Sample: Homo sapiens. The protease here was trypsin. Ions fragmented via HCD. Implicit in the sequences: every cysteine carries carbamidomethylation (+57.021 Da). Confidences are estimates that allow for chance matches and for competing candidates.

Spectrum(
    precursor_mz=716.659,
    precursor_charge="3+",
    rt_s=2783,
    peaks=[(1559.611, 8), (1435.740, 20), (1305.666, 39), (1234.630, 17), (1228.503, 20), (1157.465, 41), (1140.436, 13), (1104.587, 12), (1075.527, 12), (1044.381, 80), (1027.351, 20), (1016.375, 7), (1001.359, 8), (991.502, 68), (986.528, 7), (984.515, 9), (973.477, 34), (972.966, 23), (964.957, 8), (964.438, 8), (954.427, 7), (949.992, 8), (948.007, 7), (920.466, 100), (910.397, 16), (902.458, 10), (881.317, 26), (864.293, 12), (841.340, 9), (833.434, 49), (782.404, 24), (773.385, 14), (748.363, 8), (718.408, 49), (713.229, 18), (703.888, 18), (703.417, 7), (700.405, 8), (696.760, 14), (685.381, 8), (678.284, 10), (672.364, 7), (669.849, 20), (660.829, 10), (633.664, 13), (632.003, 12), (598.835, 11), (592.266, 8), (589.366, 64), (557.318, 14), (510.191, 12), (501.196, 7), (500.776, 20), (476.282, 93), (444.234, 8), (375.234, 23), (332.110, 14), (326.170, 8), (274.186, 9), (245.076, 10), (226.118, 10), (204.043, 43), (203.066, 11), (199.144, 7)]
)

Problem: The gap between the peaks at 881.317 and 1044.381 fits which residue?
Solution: Observed difference: 163.064. Matching residue: tyrosine (Y). Residue mass: 163.063.

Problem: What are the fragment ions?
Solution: 274.186 y2, 375.234 y3, 476.282 y4, 589.366 y5, 718.408 y6, 833.434 y7, 920.466 y8, 991.502 y9, 1104.587 y10, 669.849 y12^2, 1435.740 y13, 972.966 y17^2, 204.043 b1, 713.229 b5, 881.317 b7, 1044.381 b8, 1157.465 b9, 1228.503 b10, 1559.611 b13, 902.458 y8-18, 864.293 b7-17, 1027.351 b8-17, 1140.436 b9-17, 203.066 SD internal, 245.076 DE internal, 332.110 SDE internal, 510.191 NEEH internal, 973.477 y17^2 13C

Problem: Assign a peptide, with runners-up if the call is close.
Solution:
  (+43.01)-CNEEHPAYLASDEITTVR 99%

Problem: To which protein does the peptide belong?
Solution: Dynamin-like GTPase OPA1, mitochondrial (OPA1, O60313), residues 801 to 818.

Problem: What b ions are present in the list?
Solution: b1, b5, b7, b8, b9, b10 and b13.